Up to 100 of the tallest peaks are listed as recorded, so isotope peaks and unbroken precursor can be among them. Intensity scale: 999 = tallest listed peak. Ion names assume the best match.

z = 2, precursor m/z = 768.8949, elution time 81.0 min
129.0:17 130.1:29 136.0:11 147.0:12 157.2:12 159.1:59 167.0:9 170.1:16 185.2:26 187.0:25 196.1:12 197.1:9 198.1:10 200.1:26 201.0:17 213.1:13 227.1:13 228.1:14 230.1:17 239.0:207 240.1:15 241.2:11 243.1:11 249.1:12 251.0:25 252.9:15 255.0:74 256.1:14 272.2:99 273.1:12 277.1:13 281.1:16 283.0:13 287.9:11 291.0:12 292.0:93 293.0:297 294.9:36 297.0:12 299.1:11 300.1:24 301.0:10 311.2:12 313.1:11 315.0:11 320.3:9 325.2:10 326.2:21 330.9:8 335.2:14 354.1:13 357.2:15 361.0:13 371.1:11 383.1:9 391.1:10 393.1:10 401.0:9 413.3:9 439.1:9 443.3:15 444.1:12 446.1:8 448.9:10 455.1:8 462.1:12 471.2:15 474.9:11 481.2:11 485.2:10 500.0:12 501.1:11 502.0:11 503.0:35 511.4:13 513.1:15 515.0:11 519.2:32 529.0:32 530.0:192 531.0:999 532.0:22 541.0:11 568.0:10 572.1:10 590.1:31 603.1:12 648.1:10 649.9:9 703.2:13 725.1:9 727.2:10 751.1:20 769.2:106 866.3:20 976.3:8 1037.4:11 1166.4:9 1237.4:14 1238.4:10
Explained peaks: y1-NH3 at 130.1, a2 at 272.2, b2 at 300.1, y5 at 519.2, y6 at 590.1
Match: WLAEGNYLAGSEVK
Confidence: very likely, 90%
Theoretical neutral mass: 1535.7620 Da | Backbone bonds with an ion: 3 of 13 | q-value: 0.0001 | Protein match: Uncharacterized protein ORF70 (ORF70, F1D192) | Stretches of unproven order: W1-L2, A3-L8, G10-K14

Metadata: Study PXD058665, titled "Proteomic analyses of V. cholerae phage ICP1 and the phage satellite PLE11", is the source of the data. Organisms in this study: Vibrio cholerae O1 biovar El Tor str. N16961 and Vibrio phage ICP1_2006_E. Sample details: strain: ICP1_2006_Dha_E deltaCRISPR deltacas2-3; material: purified ICP1 virions; genotype: PLE-negative host; treatment: infection with ICP1_2006_Dha_E deltaCRISPR deltacas2-3 at MOI 2.5. Enzymatic digestion was performed using trypsin. The instrument in this experiment was Orbitrap Fusion Lumos; ions were fragmented by HCD. Fragments were measured at unit resolution, so match them within 0.5 m/z.